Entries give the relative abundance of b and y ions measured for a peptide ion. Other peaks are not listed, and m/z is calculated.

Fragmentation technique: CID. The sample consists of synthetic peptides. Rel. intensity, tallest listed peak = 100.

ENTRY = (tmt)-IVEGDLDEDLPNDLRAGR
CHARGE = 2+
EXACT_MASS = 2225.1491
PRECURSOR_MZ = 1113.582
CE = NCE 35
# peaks
	343.254 -> 3 [b1]
	442.323 -> 4 [b2]
	506.288 -> 2 [y9^2]
	571.365 -> 10 [b3]
	572.363 -> 37 [y5]
	628.387 -> 2 [b4]
	687.390 -> 2 [y6]
	742.379 -> 6 [y13^2]
	743.414 -> 38 [b5]
	799.892 -> 1 [y14^2]
	801.433 -> 1 [y7]
	828.403 -> 5 [y15^2]
	856.498 -> 7 [b6]
	898.485 -> 10 [y8]
	942.458 -> 2 [y17^2]
	971.525 -> 53 [b7]
	998.015 -> 1 [b16^2]
	1011.569 -> 69 [y9]
	1026.526 -> 7 [b17^2]
	1100.567 -> 6 [b8]
	1126.596 -> 4 [y10]
	1215.594 -> 100 [b9]
	1255.639 -> 33 [y11]
	1328.678 -> 14 [b10]
	1370.666 -> 2 [y12]
	1425.731 -> 1 [b11]
	1483.750 -> 21 [y13]
	1539.774 -> 2 [b12]
	1654.801 -> 52 [b13]
	1655.798 -> 33 [y15]
	1767.885 -> 1 [b14]
	1784.841 -> 1 [y16]
	1923.986 -> 1 [b15]

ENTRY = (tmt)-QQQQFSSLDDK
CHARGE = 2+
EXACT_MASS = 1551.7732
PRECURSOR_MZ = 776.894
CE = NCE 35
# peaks
	262.140 -> 42 [y2]
	358.229 -> 15 [b1]
	377.167 -> 29 [y3]
	470.225 -> 1 [y8^2]
	486.287 -> 22 [b2]
	490.251 -> 14 [y4]
	577.283 -> 26 [y5]
	598.283 -> 1 [y10^2]
	614.346 -> 31 [b3]
	664.315 -> 35 [y6]
	742.405 -> 71 [b4]
	811.383 -> 20 [y7]
	889.473 -> 68 [b5]
	939.442 -> 5 [y8]
	976.505 -> 51 [b6]
	1063.537 -> 34 [b7]
	1067.500 -> 3 [y9]
	1176.621 -> 33 [b8]
	1195.559 -> 5 [y10]
	1291.648 -> 100 [b9]
	1406.675 -> 43 [b10]

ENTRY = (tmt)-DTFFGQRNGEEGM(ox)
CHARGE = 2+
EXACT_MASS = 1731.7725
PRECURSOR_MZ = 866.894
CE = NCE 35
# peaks
	345.197 -> 50 [b1]
	541.285 -> 12 [b7^2]
	593.313 -> 25 [b3]
	691.339 -> 50 [b10^2]
	740.382 -> 25 [b4]
	755.860 -> 100 [b11^2]
	784.371 -> 38 [b12^2]
	925.462 -> 12 [b6]
	1388.590 -> 25 [y12]

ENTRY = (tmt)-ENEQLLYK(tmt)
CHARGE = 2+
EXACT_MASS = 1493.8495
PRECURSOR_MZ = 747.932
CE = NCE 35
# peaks
	359.213 -> 26 [b1]
	376.276 -> 59 [y1]
	473.256 -> 21 [b2]
	539.339 -> 100 [y2]
	602.298 -> 63 [b3]
	652.423 -> 76 [y3]
	730.357 -> 70 [b4]
	765.507 -> 42 [y4]
	843.441 -> 83 [b5]
	893.566 -> 51 [y5]
	956.525 -> 92 [b6]
	1022.608 -> 20 [y6]
	1119.588 -> 55 [b7]
	1136.651 -> 56 [y7]

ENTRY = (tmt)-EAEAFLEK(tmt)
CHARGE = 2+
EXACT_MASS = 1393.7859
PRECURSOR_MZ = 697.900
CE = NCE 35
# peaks
	359.213 -> 62 [b1]
	376.276 -> 91 [y1]
	430.250 -> 34 [b2]
	505.318 -> 49 [y2]
	559.292 -> 100 [b3]
	618.402 -> 57 [y3]
	630.330 -> 55 [b4]
	765.471 -> 60 [y4]
	777.398 -> 53 [b5]
	836.508 -> 89 [y5]
	890.482 -> 41 [b6]
	965.551 -> 31 [y6]
	1019.525 -> 77 [b7]
	1036.588 -> 73 [y7]

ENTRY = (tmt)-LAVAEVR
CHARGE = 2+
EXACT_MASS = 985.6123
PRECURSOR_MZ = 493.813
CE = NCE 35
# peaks
	175.119 -> 9 [y1]
	274.187 -> 78 [y2]
	343.254 -> 5 [b1]
	414.291 -> 5 [b2]
	474.267 -> 1 [y4]
	513.360 -> 8 [b3]
	573.336 -> 3 [y5]
	584.397 -> 10 [b4]
	644.373 -> 9 [y6]
	713.440 -> 100 [b5]
	812.508 -> 7 [b6]

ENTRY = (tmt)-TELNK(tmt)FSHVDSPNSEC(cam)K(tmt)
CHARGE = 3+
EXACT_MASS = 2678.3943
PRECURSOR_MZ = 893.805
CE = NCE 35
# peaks
	331.218 -> 1 [b1]
	333.178 -> 1 [y3^2]
	376.276 -> 3 [y1]
	376.694 -> 1 [y4^2]
	460.260 -> 4 [b2]
	522.826 -> 2 [b5^2]
	525.758 -> 1 [y7^2]
	536.306 -> 5 [y2]
	573.345 -> 2 [b3]
	596.361 -> 6 [b6^2]
	639.877 -> 6 [b7^2]
	665.349 -> 1 [y3]
	687.387 -> 3 [b4]
	701.335 -> 4 [y10^2]
	708.406 -> 28 [b8^2]
	744.851 -> 3 [y11^2]
	752.381 -> 5 [y4]
	757.940 -> 19 [b9^2]
	815.454 -> 100 [b10^2]
	818.385 -> 4 [y12^2]
	858.970 -> 12 [b11^2]
	866.424 -> 11 [y5]
	963.477 -> 15 [y6]
	964.518 -> 11 [b13^2]
	997.014 -> 2 [y13^2]
	1008.034 -> 1 [b14^2]
	1044.645 -> 2 [b5]
	1050.509 -> 40 [y7]
	1054.036 -> 2 [y14^2]
	1072.555 -> 5 [b15^2]
	1110.578 -> 4 [y15^2]
	1152.570 -> 1 [b16^2]
	1165.536 -> 17 [y8]
	1175.099 -> 3 [y16^2]
	1191.714 -> 3 [b6]
	1264.604 -> 9 [y9]
	1278.746 -> 2 [b7]
	1401.663 -> 3 [y10]
	1488.695 -> 3 [y11]
	1629.900 -> 4 [b10]

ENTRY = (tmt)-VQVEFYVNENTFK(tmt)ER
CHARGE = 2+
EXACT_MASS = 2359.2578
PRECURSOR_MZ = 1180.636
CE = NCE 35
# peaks
	329.239 -> 3 [b1]
	457.297 -> 60 [b2]
	556.366 -> 34 [b3]
	661.419 -> 12 [y3]
	683.370 -> 2 [y9^2]
	685.408 -> 93 [b4]
	764.901 -> 10 [y10^2]
	808.488 -> 16 [y4]
	832.477 -> 72 [b5]
	838.436 -> 14 [y11^2]
	902.957 -> 9 [y12^2]
	909.536 -> 16 [y5]
	952.491 -> 12 [y13^2]
	995.540 -> 88 [b6]
	1016.521 -> 31 [y14^2]
	1023.578 -> 67 [y6]
	1029.059 -> 16 [b13^2]
	1093.580 -> 64 [b14^2]
	1094.608 -> 79 [b7]
	1152.621 -> 31 [y7]
	1208.651 -> 22 [b8]
	1266.664 -> 95 [y8]
	1337.694 -> 45 [b9]
	1365.732 -> 69 [y9]
	1451.737 -> 17 [b10]
	1528.796 -> 78 [y10]
	1552.785 -> 7 [b11]
	1675.864 -> 100 [y11]
	1699.853 -> 5 [b12]
	1804.907 -> 64 [y12]
	1903.975 -> 40 [y13]

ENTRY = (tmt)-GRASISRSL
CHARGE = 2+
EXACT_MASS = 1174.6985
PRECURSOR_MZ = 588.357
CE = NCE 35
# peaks
	219.134 -> 2 [y2]
	287.192 -> 3 [b1]
	357.727 -> 13 [b5^2]
	375.235 -> 5 [y3]
	401.243 -> 13 [b6^2]
	443.293 -> 10 [b2]
	445.264 -> 4 [y8^2]
	462.267 -> 8 [y4]
	479.293 -> 52 [b7^2]
	514.330 -> 34 [b3]
	522.809 -> 100 [b8^2]
	575.351 -> 3 [y5]
	662.383 -> 6 [y6]
	714.446 -> 3 [b5]
	733.420 -> 19 [y7]
	801.478 -> 4 [b6]
	889.521 -> 2 [y8]

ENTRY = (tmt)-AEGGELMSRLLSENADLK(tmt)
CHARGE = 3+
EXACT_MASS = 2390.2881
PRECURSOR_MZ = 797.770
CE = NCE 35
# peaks
	301.207 -> 7 [b1]
	376.276 -> 25 [y1]
	430.250 -> 8 [b2]
	487.271 -> 3 [b3]
	489.360 -> 54 [y2]
	503.274 -> 2 [y7^2]
	544.293 -> 3 [b4]
	559.816 -> 3 [y8^2]
	580.800 -> 2 [b9^2]
	604.387 -> 12 [y3]
	616.358 -> 7 [y9^2]
	673.335 -> 17 [b5]
	675.424 -> 15 [y4]
	694.409 -> 10 [y10^2]
	737.400 -> 7 [b12^2]
	737.925 -> 10 [y11^2]
	786.419 -> 29 [b6]
	789.467 -> 22 [y5]
	801.922 -> 3 [b13^2]
	803.445 -> 3 [y12^2]
	858.943 -> 7 [b14^2]
	859.987 -> 17 [y13^2]
	894.462 -> 7 [b15^2]
	917.460 -> 10 [b7]
	918.509 -> 8 [y6]
	924.509 -> 3 [y14^2]
	951.975 -> 100 [b16^2]
	953.019 -> 39 [y15^2]
	981.530 -> 20 [y16^2]
	1004.492 -> 5 [b8]
	1005.541 -> 12 [y7]
	1008.517 -> 17 [b17^2]
	1046.051 -> 12 [y17^2]
	1118.625 -> 66 [y8]
	1231.710 -> 5 [y9]
	1602.836 -> 2 [b13]

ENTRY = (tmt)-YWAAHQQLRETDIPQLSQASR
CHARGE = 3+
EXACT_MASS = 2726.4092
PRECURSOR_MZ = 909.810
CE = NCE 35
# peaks
	393.234 -> 5 [b1]
	493.756 -> 2 [b6^2]
	548.279 -> 2 [y5]
	557.796 -> 2 [y10^2]
	579.313 -> 5 [b2]
	614.327 -> 3 [b8^2]
	650.350 -> 6 [b3]
	661.363 -> 2 [y6]
	692.378 -> 5 [b9^2]
	721.387 -> 8 [b4]
	750.892 -> 1 [y13^2]
	756.899 -> 3 [b10^2]
	789.421 -> 5 [y7]
	807.434 -> 2 [y14^2]
	858.446 -> 5 [b5]
	864.936 -> 100 [b12^2]
	871.463 -> 3 [y15^2]
	886.474 -> 15 [y8]
	921.478 -> 9 [b13^2]
	935.492 -> 1 [y16^2]
	970.005 -> 1 [b14^2]
	986.505 -> 3 [b6]
	999.558 -> 52 [y9]
	1004.022 -> 3 [y17^2]
	1034.034 -> 6 [b15^2]
	1039.541 -> 6 [y18^2]
	1075.059 -> 8 [y19^2]
	1090.576 -> 3 [b16^2]
	1114.563 -> 4 [b7]
	1168.099 -> 17 [y20^2]
	1215.633 -> 3 [y11]
	1227.647 -> 1 [b8]
	1233.640 -> 1 [b19^2]
	1277.156 -> 3 [b20^2]
	1344.675 -> 2 [y12]
	1500.776 -> 1 [y13]

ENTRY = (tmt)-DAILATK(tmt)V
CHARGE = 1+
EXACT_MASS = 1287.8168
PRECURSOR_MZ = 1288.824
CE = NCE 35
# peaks
	416.234 -> 11 [b2]
	475.344 -> 10 [y2]
	529.318 -> 23 [b3]
	576.392 -> 23 [y3]
	642.402 -> 27 [b4]
	647.429 -> 25 [y4]
	713.440 -> 28 [b5]
	760.513 -> 24 [y5]
	814.487 -> 17 [b6]
	873.597 -> 13 [y6]
	944.634 -> 100 [y7]
	1171.745 -> 84 [b7]

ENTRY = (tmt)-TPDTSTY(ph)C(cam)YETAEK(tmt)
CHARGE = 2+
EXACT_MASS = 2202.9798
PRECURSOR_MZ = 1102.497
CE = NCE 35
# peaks
	331.218 -> 23 [b1]
	376.276 -> 31 [y1]
	428.271 -> 2 [b2]
	505.318 -> 20 [y2]
	543.298 -> 100 [b3]
	576.355 -> 18 [y3]
	644.345 -> 20 [b4]
	677.403 -> 38 [y4]
	686.788 -> 3 [y8^2]
	731.377 -> 11 [b5]
	737.312 -> 1 [y9^2]
	806.446 -> 14 [y5]
	832.425 -> 7 [b6]
	888.865 -> 9 [y12^2]
	937.392 -> 30 [y13^2]
	969.509 -> 12 [y6]
	1075.455 -> 94 [b7]
	1129.540 -> 16 [y7]
	1235.485 -> 4 [b8]
	1372.569 -> 12 [y8]
	1398.549 -> 4 [b9]
	1473.617 -> 15 [y9]
	1527.591 -> 16 [b10]
	1560.649 -> 14 [y10]
	1661.697 -> 61 [y11]
	1699.676 -> 2 [b12]
	1776.724 -> 11 [y12]
	1828.719 -> 14 [b13]
	1873.776 -> 33 [y13]